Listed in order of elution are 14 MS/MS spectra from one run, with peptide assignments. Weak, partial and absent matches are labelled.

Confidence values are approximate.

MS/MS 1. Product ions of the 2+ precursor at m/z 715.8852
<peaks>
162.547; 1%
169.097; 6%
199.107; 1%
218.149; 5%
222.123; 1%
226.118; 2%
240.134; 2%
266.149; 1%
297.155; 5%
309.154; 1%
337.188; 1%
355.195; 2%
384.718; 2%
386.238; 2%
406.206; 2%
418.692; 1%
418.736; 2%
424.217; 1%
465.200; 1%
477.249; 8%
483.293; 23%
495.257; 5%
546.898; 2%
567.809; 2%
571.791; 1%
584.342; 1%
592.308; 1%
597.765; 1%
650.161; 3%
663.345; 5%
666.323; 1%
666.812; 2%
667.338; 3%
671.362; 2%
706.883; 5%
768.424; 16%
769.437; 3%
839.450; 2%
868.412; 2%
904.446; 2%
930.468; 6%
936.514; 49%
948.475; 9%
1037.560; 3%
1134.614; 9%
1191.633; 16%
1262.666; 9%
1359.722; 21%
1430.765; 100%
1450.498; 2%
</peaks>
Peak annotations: 1430.77 is p, 1359.72 is y12, 1191.63 is y10, 1134.61 is y9, 1262.67 is y11, 169.10 is b2, 297.16 is b4, 706.88 is p-H2O++, 240.13 is b3, 567.81 is y9++, 226.12 is int. PAG, 222.12 is b3-H2O
Peptide: APAGYHMAKMIIK (low) / AAPGYHMAKMIIK (very low)
Two adjacent residues could be the other way round.

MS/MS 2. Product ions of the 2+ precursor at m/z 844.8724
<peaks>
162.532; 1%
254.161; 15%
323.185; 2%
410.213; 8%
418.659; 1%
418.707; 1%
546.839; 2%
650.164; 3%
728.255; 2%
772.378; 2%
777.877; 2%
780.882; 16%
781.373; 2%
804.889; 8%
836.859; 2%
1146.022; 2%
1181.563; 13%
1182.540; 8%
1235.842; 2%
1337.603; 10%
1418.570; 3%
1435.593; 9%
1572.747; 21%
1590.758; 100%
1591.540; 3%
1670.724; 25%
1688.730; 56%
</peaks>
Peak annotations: 1688.73 is p, 254.16 is b2, 1181.56 is y12, 1337.60 is y14-H3PO4, 1435.59 is y14, 410.21 is b4-H3PO4, 1418.57 is y14-NH3, 323.19 is b3-H2O
Peptide: RPSS(ph)PSSNSSLGGYGR (low) / RPS(ph)SPSSNSSLGGYGR (very low)
The site of the modification is ambiguous.

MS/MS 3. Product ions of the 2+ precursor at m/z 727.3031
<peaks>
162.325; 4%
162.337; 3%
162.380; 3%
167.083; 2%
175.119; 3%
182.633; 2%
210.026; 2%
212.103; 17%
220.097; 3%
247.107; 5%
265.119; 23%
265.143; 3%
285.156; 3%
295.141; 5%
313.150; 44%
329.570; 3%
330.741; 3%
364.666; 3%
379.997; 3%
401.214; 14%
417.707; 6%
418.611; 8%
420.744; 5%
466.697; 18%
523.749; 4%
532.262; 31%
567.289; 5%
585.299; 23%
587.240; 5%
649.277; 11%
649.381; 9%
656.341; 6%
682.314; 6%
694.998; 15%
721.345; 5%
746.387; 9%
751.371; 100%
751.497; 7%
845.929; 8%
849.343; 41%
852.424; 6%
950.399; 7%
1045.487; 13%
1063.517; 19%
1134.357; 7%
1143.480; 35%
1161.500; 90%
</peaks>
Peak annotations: 751.37 is y7-H3PO4, 1161.50 is y10, 313.15 is int. PNT, 849.34 is y7, 1143.48 is y10-H2O, 532.26 is y10-H3PO4++, 585.30 is y5, 265.12 is a2, 1063.52 is y10-H3PO4, 466.70 is y8-H2O++, 212.10 is int. PN, 401.21 is y3, 950.40 is y8, 852.42 is y8-H3PO4, 295.14 is int. PNT-H2O, 587.24 is b5-H2O, 567.29 is y5-H2O, 175.12 is y1
Peptide: EYPNTPS(ph)PSPER (high)
Modifications: phosphorylation on S7; Calculated mass: 1452.5922 Da; Order not fixed by the main ion series: E1-Y2, P3-N4, P6-S7, P8-S9, P10-E11

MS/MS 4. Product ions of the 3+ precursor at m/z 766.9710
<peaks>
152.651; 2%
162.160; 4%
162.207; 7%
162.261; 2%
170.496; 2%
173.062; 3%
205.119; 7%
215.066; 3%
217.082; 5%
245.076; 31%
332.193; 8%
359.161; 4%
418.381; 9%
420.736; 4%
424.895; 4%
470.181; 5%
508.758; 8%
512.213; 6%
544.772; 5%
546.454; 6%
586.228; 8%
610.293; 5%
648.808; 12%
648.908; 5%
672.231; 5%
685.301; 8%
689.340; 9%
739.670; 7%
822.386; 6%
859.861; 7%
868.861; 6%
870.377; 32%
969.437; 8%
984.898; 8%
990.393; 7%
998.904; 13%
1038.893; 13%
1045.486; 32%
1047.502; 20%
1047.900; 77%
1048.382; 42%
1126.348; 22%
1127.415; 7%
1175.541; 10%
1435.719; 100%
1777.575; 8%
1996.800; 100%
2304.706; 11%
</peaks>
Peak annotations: 1996.80 is y18, 1048.38 is b19++, 870.38 is y7, 998.90 is y18++, 990.39 is y18-NH3++
Peptide: QSSNGAS(ph)NGHHNTGS(ph)NTQRGK (very low) / QSSNGAS(ph)NGHHNTGSNT(ph)QRGK (very low) / QS(ph)SNGASNGHHNTGS(ph)NTQRGK (very low) / QS(ph)SNGASNGHHNTGSNT(ph)QRGK (very low)
The site of the modification is ambiguous.

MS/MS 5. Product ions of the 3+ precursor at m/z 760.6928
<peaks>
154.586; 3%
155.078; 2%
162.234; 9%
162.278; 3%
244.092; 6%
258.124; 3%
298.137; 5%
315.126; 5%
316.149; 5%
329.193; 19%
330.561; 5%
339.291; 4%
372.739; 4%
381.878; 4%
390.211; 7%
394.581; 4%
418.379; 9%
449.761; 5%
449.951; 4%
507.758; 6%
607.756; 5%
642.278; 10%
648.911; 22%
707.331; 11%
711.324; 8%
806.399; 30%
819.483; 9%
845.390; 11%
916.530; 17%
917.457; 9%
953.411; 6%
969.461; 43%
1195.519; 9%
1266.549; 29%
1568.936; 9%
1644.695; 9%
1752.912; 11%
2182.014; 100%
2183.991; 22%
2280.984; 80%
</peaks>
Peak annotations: 1266.55 is b13, 329.19 is y3, 916.53 is y9-H3PO4, 1195.52 is b12, 917.46 is y8, 819.48 is y8-H3PO4, 507.76 is y9++, 316.15 is b3, 298.14 is b3-H2O
Peptide: DSLLEGEHAAGDAPPPVKS(ph)PGR (low)

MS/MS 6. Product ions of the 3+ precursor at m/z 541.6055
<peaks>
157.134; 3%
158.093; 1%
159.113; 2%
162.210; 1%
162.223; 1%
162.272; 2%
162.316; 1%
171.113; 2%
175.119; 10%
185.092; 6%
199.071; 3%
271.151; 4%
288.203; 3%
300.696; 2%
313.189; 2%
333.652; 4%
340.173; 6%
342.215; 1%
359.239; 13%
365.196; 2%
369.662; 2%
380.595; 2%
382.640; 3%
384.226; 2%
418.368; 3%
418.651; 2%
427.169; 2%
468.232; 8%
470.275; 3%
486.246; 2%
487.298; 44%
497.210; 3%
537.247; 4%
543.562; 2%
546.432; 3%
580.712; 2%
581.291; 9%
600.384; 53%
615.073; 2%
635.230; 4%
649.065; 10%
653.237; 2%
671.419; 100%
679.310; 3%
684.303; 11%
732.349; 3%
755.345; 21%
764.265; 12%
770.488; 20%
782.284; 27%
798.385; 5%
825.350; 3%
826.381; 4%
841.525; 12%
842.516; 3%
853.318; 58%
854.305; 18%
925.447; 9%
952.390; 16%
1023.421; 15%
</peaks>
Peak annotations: 671.42 is y6, 853.32 is b7, 600.38 is y5, 487.30 is y4, 782.28 is b6, 755.35 is b7-H3PO4, 770.49 is y7, 952.39 is b8, 1023.42 is b9, 359.24 is y3, 841.53 is y8, 764.27 is b6-H2O, 684.30 is b6-H3PO4, 175.12 is y1, 925.45 is b9-H3PO4, 468.23 is b4-H3PO4, 340.17 is b3-H3PO4, 635.23 is b5-H2O, 271.15 is b2, 382.64 is b6-H2O++, 288.20 is y2, 470.28 is y4-NH3, 653.24 is b5, 313.19 is int. ALQ, 418.65 is b7-NH3++, 384.23 is int. ALQA, 171.11 is int. AV, 300.70 is y5++, 427.17 is b7++, 342.22 is y3-NH3, 158.09 is y1-NH3
Peptide: RNS(ph)QSEAVALQAIR (very high)
Modifications: phosphorylation on S3; Calculated mass: 1621.7937 Da; Order not fixed by the main ion series: R1-N2, S3-S5

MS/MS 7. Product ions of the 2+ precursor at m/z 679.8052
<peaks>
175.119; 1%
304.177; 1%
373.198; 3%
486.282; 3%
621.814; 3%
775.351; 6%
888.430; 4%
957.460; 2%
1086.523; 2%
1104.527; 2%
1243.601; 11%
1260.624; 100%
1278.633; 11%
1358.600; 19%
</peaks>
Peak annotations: 1358.60 is p, 775.35 is y7, 888.43 is y8, 486.28 is b4-H3PO4, 373.20 is b3-H3PO4, 1104.53 is y10-H3PO4, 1086.52 is b10-H3PO4, 957.46 is y9-H3PO4, 304.18 is b2, 175.12 is y1
Peptide: RFS(ph)LPSGNMNR (high)
Modifications: phosphorylation on S3; Calculated mass: 1357.5962 Da; Order not fixed by the main ion series: R1-F2, P5-N10

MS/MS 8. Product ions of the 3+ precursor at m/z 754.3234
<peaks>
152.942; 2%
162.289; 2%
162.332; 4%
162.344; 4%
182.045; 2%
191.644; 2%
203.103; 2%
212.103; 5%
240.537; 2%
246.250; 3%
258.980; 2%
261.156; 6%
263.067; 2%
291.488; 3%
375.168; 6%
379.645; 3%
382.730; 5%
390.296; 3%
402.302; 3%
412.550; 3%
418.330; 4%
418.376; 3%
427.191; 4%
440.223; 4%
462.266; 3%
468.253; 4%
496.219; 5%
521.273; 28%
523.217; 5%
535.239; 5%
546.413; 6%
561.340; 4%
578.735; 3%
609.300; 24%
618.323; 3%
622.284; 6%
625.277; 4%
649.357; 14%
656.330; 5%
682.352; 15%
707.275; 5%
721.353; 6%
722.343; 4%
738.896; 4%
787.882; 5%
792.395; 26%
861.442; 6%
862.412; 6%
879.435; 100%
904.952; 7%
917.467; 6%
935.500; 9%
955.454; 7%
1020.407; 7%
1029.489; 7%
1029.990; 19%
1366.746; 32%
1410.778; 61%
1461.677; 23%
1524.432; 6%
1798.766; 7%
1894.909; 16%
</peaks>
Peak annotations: 879.44 is y7, 521.27 is y4, 609.30 is b6-H3PO4, 1020.41 is b9, 862.41 is y7-NH3, 375.17 is int. PYN, 261.16 is y2, 496.22 is b5-H3PO4, 535.24 is b10-H3PO4++, 707.28 is b6, 427.19 is b4, 440.22 is y7++
Peptide: TSTHS(ph)LPTDM(ox)SQPNFPYNK (moderate)

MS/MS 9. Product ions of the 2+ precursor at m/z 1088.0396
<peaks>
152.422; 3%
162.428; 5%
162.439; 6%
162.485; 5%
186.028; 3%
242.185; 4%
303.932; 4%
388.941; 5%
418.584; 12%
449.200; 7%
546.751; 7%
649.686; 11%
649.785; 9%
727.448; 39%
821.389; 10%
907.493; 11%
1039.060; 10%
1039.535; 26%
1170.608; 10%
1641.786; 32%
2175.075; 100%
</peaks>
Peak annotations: 2175.08 is p, 727.45 is y7, 1641.79 is y15, 907.49 is b7, 821.39 is y15++, 1039.06 is p-H3PO4++, 1170.61 is y12-H3PO4, 242.19 is b2
Peptide: IKEYPLYTEGSS(ph)PSAVVVR (low) / IKEYPLYT(ph)EGSSPSAVVVR (very low)
The site of the modification is ambiguous.

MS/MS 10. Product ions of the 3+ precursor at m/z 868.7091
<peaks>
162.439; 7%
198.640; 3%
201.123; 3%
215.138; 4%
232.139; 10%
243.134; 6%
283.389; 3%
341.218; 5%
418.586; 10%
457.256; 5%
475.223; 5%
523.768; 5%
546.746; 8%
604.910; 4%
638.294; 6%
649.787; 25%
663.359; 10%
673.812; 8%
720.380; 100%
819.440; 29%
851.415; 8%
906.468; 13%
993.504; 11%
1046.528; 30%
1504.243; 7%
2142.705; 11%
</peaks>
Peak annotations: 720.38 is y7, 819.44 is y8, 906.47 is y9, 993.50 is y10, 663.36 is y6, 232.14 is y2, 243.13 is b2, 215.14 is a2
Peptide: ELVGS(ph)GPGSGGGAGGSGSC(cam)SSVGGNFIGR (very low) / ELVGSGPGSGGGAGGSGS(ph)C(cam)SSVGGNFIGR (very low) / ELVGSGPGSGGGAGGS(ph)GSC(cam)SSVGGNFIGR (very low) / ELVGSGPGS(ph)GGGAGGSGSC(cam)SSVGGNFIGR (very low)
The site of the modification is ambiguous.
Source protein: non-specific serine/threonine protein kinase (LOC113110274, A0A6P6Q9D8)

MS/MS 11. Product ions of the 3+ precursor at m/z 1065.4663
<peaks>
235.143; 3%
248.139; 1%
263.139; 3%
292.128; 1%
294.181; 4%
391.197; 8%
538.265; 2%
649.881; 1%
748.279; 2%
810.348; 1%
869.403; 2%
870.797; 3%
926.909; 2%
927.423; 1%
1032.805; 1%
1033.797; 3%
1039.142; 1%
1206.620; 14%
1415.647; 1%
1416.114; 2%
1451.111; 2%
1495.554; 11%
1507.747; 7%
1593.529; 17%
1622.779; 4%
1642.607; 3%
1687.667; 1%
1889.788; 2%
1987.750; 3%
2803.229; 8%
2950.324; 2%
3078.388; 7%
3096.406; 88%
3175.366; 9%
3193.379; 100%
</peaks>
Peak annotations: 1206.62 is y12, 2803.23 is b27-H3PO4, 1507.75 is y15, 1622.78 is y16, 294.18 is y2, 869.40 is y17++, 2950.32 is b28-H3PO4, 926.91 is y18++, 1451.11 is b27++, 1032.81 is p-H3PO4+++
Peptide: (ac)-ALSLS(ph)QDRSFDDDDSVDGSRPSSAQAAFK (very low) / (ac)-ALS(ph)LSQDRSFDDDDSVDGSRPSSAQAAFK (very low) / (ac)-ALSLSQDRS(ph)FDDDDSVDGSRPSSAQAAFK (very low)
The site of the modification is ambiguous.

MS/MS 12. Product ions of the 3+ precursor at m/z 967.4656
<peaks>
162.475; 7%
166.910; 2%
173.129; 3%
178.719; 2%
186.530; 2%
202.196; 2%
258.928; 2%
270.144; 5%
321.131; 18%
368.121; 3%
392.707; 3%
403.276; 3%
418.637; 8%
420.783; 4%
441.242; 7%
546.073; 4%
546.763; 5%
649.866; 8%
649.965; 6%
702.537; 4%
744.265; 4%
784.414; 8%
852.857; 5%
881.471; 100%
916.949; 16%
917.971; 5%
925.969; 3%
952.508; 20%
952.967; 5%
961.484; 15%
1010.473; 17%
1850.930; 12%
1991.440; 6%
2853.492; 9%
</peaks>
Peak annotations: 881.47 is y8, 952.51 is y9, 1010.47 is b20++, 961.48 is b20-H3PO4++, 1850.93 is b19-H3PO4, 784.41 is y7, 441.24 is y8++, 270.14 is b3-H3PO4, 392.71 is y7++, 173.13 is a2, 368.12 is b3, 925.97 is b19-H3PO4++
Peptide: SLS(ph)LDFGGLSHAHSTLSSAAPPPVTQDK (very low) / S(ph)LSLDFGGLSHAHSTLSSAAPPPVTQDK (very low) / SLSLDFGGLSHAHSTLS(ph)SAAPPPVTQDK (very low)
The site of the modification is ambiguous.

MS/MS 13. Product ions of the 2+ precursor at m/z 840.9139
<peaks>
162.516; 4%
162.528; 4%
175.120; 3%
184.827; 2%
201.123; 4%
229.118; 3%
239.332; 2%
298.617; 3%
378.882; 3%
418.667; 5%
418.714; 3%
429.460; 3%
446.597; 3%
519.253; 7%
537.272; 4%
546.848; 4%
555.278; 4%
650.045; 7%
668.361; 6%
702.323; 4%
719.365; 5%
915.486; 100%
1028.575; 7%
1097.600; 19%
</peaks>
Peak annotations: 915.49 is y8, 1097.60 is y10-H3PO4, 1028.58 is y9, 519.25 is y4, 668.36 is b7-H3PO4, 719.37 is y6, 201.12 is a2, 555.28 is b6-H3PO4, 229.12 is b2, 175.12 is y1
Peptide: DLGSLS(ph)LPVSLSEQR (high) / DLGS(ph)LSLPVSLSEQR (very low)
The site of the modification is ambiguous.
Modifications: phosphorylation on S6; Calculated mass: 1679.8131 Da; Source protein: Syntaxin-12 (LOC113119164, A0A6P6RFJ6); Order not fixed by the main ion series: D1-L2, G3-S6, P8-V9, S10-L11, S12-Q14

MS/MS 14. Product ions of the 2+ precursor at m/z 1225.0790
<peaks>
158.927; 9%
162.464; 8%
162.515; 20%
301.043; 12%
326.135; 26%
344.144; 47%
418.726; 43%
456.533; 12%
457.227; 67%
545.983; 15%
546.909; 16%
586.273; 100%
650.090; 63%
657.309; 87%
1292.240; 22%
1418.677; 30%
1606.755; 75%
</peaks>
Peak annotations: 586.27 is b5, 657.31 is b6, 1606.76 is y15, 457.23 is b4, 344.14 is b3, 1418.68 is y13, 326.14 is b3-H2O
Peptide: (ac)-ATEIEAWSTGPQNDGVFSLEQK (high)
Modifications: acetylation on the N-terminus; Calculated mass: 2448.1445 Da; Order not fixed by the main ion series: A1-E3, S8-T9, G10-K22

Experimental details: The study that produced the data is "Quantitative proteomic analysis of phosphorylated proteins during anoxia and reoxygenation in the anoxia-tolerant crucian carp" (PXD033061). Source species: Carassius carassius. Conditions of this sample: material: brain; extract: phosphopeptides (TiO2 enrichment). Digestion: trypsin. Note that the instrument was Q Exactive.